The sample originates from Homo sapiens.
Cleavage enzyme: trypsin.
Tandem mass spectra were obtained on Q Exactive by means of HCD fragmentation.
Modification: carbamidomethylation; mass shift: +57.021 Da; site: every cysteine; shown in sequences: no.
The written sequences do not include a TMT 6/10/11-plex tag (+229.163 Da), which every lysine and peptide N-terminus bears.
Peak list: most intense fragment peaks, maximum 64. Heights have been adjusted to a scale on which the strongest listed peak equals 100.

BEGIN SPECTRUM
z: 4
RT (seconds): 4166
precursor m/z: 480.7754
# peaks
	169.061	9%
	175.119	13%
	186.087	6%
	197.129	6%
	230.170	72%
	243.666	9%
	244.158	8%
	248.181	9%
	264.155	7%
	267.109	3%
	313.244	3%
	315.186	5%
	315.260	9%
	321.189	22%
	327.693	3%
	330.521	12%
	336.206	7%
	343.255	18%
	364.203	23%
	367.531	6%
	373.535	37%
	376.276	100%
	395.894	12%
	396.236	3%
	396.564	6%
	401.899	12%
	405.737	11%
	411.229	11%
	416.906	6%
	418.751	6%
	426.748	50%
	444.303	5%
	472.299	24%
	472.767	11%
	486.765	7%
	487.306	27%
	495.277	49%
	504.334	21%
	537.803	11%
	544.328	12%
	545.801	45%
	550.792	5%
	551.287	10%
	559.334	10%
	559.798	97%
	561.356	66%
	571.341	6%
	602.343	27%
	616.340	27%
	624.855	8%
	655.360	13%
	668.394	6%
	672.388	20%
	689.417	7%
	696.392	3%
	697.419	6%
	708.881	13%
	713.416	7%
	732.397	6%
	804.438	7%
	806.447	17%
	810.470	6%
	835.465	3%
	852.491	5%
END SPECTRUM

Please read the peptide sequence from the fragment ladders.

Precursor (4+) at m/z 480.7754: neutral mass 1919.072 Da.

The y-ion series, read from the C-terminus, with a start of 19.018 (water plus a proton):
y1 376.276: +357.258 = K(+229.16)
y2 504.334: +128.058 = Q
y3 561.356: +57.022 = G
y4 689.417: +128.061 = Q
Taking the last y ion from MH+ leaves 1230.66 = an unassigned stretch

Here is the b series, read from the N-terminus and starting from a proton (1.007):
b1 343.255: +342.248 = L/I with the terminal +229.16
b2 472.299: +129.044 = E
b3 559.334: +87.035 = S
b4 696.392: +137.058 = H
b5 852.491: +156.099 = R

Joining the ladders at b 852.491 and y 689.417: 379.18 = an unassigned stretch

So far the sequence reads LESHR[gap 379.18]QGQK, with masses in place of the unread parts. L stands for leucine or isoleucine, which have the same mass.

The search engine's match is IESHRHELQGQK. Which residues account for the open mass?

- HEL: calculated 379.186, observed 379.18
The whole peptide comes to 1919.074 Da, against 1919.072 measured.

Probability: 0.99
Assignments:
376.276	y1
504.334	y2
561.356	y3
689.417	y4
343.255	b1
472.299	b2
559.334	b3
696.392	b4
852.491	b5
426.748	b5^2
495.277	b6^2
330.521	b6^3
559.798	b7^2
373.535	b7^3
616.340	b8^2
411.229	b8^3
708.881	b10^2
487.306	y2-17
244.158	y2-17^2
544.328	y3-17
672.388	y4-17
835.465	b5-17
486.765	b6-17^2
550.792	b7-18^2
551.287	b7-17^2
315.260	a1
444.303	a2
668.394	a4
186.087	internal QG
267.109	internal HE
230.170	whole tag